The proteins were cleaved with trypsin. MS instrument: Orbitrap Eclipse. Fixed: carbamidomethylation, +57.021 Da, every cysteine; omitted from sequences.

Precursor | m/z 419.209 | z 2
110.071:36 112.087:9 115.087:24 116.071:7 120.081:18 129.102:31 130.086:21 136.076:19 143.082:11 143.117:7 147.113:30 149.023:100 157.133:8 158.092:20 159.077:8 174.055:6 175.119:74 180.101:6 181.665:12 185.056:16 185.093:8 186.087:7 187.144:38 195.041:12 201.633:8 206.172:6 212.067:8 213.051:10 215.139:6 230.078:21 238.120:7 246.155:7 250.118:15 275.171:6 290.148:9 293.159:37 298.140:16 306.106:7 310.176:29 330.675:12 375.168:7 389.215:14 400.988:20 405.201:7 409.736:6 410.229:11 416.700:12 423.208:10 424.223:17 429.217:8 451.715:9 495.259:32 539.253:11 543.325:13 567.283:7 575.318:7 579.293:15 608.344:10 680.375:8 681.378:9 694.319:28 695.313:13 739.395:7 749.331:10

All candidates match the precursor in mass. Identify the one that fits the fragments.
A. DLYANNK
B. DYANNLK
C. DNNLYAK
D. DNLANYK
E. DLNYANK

DNLANYK, choice D. Count of matched b and y ions: 1 for A, 1 for B, 3 for C, 6 for D and 2 for E.

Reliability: 99%
Interpreted peaks:
mz,ion
129.102,y_1-H2O
130.086,y_1-NH3
136.076,immonium Y
147.113,y_1
212.067,b_2-H2O
213.051,b_2-NH3
230.078,b_2
310.176,y_2
424.223,y_3
495.259,y_4
608.344,y_5